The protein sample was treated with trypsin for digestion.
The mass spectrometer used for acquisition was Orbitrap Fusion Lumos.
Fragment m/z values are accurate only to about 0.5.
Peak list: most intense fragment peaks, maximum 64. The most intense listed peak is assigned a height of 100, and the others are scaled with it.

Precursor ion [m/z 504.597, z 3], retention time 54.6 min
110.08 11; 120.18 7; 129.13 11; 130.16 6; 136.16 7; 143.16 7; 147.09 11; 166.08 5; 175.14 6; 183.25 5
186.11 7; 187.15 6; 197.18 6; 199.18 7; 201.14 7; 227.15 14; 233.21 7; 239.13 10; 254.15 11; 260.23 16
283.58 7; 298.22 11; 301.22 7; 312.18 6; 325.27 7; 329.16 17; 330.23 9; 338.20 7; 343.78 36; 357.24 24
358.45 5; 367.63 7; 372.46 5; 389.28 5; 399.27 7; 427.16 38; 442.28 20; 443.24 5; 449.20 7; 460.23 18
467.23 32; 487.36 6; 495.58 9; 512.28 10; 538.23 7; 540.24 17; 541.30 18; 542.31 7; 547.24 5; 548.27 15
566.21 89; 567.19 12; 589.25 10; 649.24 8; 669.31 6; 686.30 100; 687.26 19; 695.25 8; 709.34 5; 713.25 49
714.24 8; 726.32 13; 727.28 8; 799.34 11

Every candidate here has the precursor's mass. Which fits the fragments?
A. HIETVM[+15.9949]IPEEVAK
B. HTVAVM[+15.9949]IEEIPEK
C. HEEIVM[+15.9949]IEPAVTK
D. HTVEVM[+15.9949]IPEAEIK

D, which is HTVEVM[+15.9949]IPEAEIK. Match counts for b and y ions: 5 for A, 8 for B, 1 for C and 17 for D.

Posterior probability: 99%
Assigned peaks: 686.30 is y6, 566.21 is b5, 713.25 is b6, 343.78 is y6 2+, 467.23 is b4, 357.24 is b6 2+, 442.28 is y4-H2O, 687.26 is y6 isotope, 460.23 is y4, 260.23 is y2, 548.27 is b5-H2O, 567.19 is b5 isotope, 129.13 is y1-H2O, 110.08 is imm(H), 147.09 is y1, 799.34 is y7, 589.25 is y5, 239.13 is b2, 714.24 is b6 isotope, 695.25 is b6-H2O, 283.58 is b5 2+, 338.20 is b3, 538.23 is a5, 449.20 is b4-H2O, 669.31 is y6-NH3, 389.28 is y3